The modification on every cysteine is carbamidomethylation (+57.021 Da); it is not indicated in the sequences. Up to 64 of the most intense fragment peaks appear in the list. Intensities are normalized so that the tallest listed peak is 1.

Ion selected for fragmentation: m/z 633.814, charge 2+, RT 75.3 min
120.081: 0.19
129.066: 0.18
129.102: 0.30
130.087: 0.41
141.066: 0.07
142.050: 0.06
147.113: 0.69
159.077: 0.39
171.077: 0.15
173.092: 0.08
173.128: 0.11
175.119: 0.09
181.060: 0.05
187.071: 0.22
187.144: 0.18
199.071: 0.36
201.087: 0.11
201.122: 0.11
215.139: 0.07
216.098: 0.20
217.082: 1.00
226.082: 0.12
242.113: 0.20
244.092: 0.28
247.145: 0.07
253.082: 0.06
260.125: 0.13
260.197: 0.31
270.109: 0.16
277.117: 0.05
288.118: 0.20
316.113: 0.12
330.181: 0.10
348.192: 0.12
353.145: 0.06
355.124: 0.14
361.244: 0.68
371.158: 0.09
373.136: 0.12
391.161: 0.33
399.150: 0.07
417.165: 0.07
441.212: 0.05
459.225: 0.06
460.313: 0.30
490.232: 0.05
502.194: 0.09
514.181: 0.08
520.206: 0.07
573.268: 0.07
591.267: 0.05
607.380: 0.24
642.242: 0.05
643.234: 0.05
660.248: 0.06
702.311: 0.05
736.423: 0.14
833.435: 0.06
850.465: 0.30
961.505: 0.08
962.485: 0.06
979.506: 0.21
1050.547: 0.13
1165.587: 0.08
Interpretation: TN[Deamidated]AENEFVTIK [confident, 98%]
Chemical formula: C55H87N13O21 | Calculated monoisotopic mass: 1265.6139 Da | Intensity explained: 86% | Protein's organism: Homo sapiens | Observed mass: 1265.613 Da
Explained peaks: [(217.08, "b2"), (147.11, "y1"), (361.24, "y3"), (130.09, "y1-NH3"), (159.08, "internal N[Deamidated]A-CO"), (199.07, "b2-H2O"), (391.16, "internal NEF"), (260.20, "y2"), (129.10, "y1-H2O"), (850.47, "y7"), (460.31, "y4"), (244.09, "internal EN"), (607.38, "y5"), (187.07, "internal N[Deamidated]A"), (979.51, "y8"), (216.10, "internal EN-CO"), (288.12, "b3"), (120.08, "F immonium"), (187.14, "internal TI-CO"), (270.11, "b3-H2O"), (736.42, "y6"), (355.12, "internal ENE-H2O"), (260.13, "a3"), (1050.55, "y9"), (373.14, "internal ENE"), (348.19, "internal FVT"), (316.11, "internal N[Deamidated]AE"), (226.08, "internal EN-H2O"), (201.12, "internal VT"), (201.09, "internal AE"), (173.13, "internal VT-CO"), (330.18, "internal FVT-H2O"), (173.09, "internal AE-CO"), (514.18, "b5-NH3"), (961.51, "y8-H2O"), (417.17, "b4"), (247.15, "internal FV"), (520.21, "internal ENEF"), (215.14, "internal TI"), (399.15, "b4-H2O"), (833.44, "y7-NH3"), (962.49, "y8-NH3"), (660.25, "b6"), (277.12, "internal EF"), (490.23, "internal NEFV"), (642.24, "b6-H2O")]

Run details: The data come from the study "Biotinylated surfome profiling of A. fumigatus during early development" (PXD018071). The sample analysed here came from Aspergillus fumigatus CEA10. Sample conditions: strain: CEA10; extract: SDS buffer extract. For digestion, trypsin was used. Instrument: Q Exactive HF.